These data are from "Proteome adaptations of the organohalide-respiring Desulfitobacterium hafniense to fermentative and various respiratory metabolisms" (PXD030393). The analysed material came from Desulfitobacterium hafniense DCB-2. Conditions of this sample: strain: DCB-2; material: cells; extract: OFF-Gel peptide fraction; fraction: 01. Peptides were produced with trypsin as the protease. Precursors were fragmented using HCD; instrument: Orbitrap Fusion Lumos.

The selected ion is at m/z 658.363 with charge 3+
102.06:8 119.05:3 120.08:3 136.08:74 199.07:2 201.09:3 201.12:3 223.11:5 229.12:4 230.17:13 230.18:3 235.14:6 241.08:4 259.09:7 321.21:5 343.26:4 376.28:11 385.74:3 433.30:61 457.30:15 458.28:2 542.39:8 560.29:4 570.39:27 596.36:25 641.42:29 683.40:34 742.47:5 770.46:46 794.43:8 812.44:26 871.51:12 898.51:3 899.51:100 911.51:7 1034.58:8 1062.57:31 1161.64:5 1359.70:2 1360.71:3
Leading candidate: (tmt)-LNIAEEYVESYGK(tmt) (99%)
PTMs: a TMT 6/10/11-plex tag on the N-terminus and a TMT 6/10/11-plex tag on K13
Calculated monoisotopic mass: 1972.0559 Da
Matched intensity: 94%
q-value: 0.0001
Taxon: Desulfitobacterium hafniense
Order taken from the database: none
Interpreted peaks:
immonium E	102.06
immonium Y	136.08
internal AE	201.09
internal VE-CO	201.12
internal VE	229.12
intact tag	230.17
internal EE-H2O	241.08
internal EE	259.09
b(1)	343.26
y(1)	376.28
y(2)	433.30
b(2)	457.30
a(3)	542.39
b(3)	570.39
y(3)	596.36
b(4)	641.42
y(4)	683.40
a(5)	742.47
b(5)	770.46
y(5)-H2O	794.43
y(5)	812.44
a(6)	871.51
b(6)	899.51
y(6)	911.51
a(7)	1034.58
b(7)	1062.57
b(8)	1161.64
b(10)-H2O	1359.70
b(10)-H2O isotope	1360.71